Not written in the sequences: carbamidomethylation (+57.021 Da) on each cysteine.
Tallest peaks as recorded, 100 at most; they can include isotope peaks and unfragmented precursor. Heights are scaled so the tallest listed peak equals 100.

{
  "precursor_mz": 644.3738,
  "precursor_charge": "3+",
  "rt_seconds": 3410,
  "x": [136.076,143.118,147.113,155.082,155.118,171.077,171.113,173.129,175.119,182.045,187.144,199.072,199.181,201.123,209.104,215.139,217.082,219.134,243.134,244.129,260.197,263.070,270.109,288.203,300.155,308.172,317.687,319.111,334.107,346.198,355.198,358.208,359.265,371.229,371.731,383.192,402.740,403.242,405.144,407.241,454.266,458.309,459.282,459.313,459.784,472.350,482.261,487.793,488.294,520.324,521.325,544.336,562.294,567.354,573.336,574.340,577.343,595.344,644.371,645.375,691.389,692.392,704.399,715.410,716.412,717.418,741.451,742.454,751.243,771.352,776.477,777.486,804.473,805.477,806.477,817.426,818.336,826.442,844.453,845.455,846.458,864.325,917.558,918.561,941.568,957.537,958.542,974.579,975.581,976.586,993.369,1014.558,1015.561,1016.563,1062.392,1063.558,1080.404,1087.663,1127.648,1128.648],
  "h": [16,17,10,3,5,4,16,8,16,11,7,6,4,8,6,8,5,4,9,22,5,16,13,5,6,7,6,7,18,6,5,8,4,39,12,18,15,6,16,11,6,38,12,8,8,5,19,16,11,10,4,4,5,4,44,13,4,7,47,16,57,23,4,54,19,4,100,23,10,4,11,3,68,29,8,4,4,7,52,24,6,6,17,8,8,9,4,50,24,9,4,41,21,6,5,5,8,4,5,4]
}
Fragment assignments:
  175.119 y1 +R
  288.203 y2 +L
  458.309 y4 +GL
  573.336 y5 +N[+0.9840]
  715.410 y7 +AA
  358.208 y7^2+
  844.453 y8 +E
  957.537 y9 +L
  1014.558 y10 +G
  1127.648 y11 +L
  209.104 b2 +HA
  308.172 b3 +V
  407.241 b4 +V
  520.324 b5 +I
  577.343 b6 +G
  317.687 b7^2+ +G
  691.389 b8 +G
  346.198 b8^2+
  804.473 b9 +L
  402.740 b9^2+
  917.558 b10 +L
  459.282 b10^2+
  974.579 b11 +G
  487.793 b11^2+
  1087.663 b12 +L
  544.336 b12^2+
  826.442 y8-H2O
  776.477 a9
  644.371 prec^3+
  143.118 internal-AV-CO
  171.113 internal-AV
  215.139 internal-LE-CO
  243.134 internal-LE
  300.155 internal-GLE
  403.242 b9^2+ 13C
  459.313 y4 13C
  459.784 b10^2+ 13C
  488.294 b11^2+ 13C
  521.325 b5 13C
  574.340 y5 13C
  692.392 b8 13C
  716.412 y7 13C
  717.418 y7 13C2
  777.486 a9 13C
  805.477 b9 13C
  806.477 b9 13C2
  845.455 y8 13C
  846.458 y8 13C2
  918.561 b10 13C
  958.542 y9 13C
  975.581 b11 13C
  976.586 b11 13C2
  1015.561 y10 13C
  1016.563 y10 13C2
  1128.648 y11 13C
First choice: HAVVIGGGLLGLEAAN[+0.9840]GLLR (prob. 99%)
Modifications: deamidation on N16
Precursor error: -0.2 ppm
Matched intensity: 64%
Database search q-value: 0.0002
Protein's organism: Cupriavidus necator
Neutral mass: 1930.100 Da
Residues whose order the peaks leave open: H1-A2, G17-L18

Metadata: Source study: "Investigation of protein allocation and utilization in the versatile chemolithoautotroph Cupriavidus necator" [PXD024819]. The sample was sourced from Cupriavidus necator H16. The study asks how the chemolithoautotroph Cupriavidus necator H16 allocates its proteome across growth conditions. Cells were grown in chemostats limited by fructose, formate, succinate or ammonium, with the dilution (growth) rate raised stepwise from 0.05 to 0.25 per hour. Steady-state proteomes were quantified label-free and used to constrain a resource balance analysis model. The sample: strain: H16 (DSM 428); genome: GCA_000009285.2; material: whole cells; setting: chemostat steady state; medium: minimal medium, ammonium limitation (fructose carbon source); dilution rate: 0.25 per hour. Proteolytic enzyme: trypsin. Spectra were acquired by HCD fragmentation; the instrument was Q Exactive HF.